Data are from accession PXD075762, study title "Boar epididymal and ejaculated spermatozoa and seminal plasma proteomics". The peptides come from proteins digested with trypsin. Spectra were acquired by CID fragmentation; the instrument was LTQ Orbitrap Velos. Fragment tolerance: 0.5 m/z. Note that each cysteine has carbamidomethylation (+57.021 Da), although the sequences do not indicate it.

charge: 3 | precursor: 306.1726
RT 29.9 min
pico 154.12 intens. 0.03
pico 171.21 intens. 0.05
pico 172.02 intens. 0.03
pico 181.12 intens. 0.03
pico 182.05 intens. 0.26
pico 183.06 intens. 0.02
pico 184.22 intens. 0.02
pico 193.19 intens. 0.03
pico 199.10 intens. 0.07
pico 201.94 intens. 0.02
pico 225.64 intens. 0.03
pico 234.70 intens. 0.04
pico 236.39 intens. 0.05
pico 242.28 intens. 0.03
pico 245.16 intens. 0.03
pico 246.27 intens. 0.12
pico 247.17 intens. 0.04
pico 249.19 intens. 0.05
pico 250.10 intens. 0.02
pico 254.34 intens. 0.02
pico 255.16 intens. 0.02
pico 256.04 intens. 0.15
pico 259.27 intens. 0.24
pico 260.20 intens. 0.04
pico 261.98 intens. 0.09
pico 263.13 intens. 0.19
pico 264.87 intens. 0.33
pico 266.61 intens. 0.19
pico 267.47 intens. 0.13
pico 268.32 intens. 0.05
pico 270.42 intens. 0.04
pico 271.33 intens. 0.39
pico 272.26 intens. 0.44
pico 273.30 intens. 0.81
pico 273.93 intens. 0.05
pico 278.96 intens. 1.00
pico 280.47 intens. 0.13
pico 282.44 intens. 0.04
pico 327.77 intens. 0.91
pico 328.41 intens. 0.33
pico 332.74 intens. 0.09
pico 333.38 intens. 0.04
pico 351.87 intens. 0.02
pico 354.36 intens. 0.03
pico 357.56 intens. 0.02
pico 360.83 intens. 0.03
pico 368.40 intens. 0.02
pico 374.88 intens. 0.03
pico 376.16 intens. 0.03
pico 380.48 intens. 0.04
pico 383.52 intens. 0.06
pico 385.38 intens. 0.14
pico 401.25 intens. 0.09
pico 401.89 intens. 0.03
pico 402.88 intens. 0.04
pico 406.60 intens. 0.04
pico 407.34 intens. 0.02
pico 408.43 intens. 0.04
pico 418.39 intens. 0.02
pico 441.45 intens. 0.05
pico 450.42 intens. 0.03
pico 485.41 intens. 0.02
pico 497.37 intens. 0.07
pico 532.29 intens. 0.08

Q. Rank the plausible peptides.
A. DM[Oxidation]LRLPR
Match confidence: 99%

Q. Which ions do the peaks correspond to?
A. 263.13 b2+, 266.61 b4++, 271.33 y4++, 272.26 y2+, 327.77 y5++, 376.16 b3+, 385.38 y3+, 401.25 y6++, 532.29 b4+

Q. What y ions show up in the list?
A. y2, y3, y4, y5 and y6.

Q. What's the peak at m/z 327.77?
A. The signal at m/z 327.77 is annotated y5++: the last 5 residues (LRLPR), charge 2+.

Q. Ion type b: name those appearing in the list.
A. b2, b3 and b4.